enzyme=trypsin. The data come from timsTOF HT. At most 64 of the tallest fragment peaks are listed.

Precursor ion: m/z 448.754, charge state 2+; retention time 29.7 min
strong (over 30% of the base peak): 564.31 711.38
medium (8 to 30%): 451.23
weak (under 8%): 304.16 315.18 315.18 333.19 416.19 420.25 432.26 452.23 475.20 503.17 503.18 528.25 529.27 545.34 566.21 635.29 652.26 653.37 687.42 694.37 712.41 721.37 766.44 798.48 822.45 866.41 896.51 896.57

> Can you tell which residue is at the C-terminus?
Arginine, i.e. R.

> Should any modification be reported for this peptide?
No reportable modification.

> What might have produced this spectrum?
* GKFLFER (near certain)

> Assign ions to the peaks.
711.38 (y5) | 564.31 (y4) | 451.23 (y3) | 304.16 (y2) | 333.19 (b3) | 822.45 (y6-17) | 315.18 (b3-18) | 420.25 (y6^2)

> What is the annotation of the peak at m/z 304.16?
m/z 304.16 = y2; the last 2 residues (ER), charge 1+.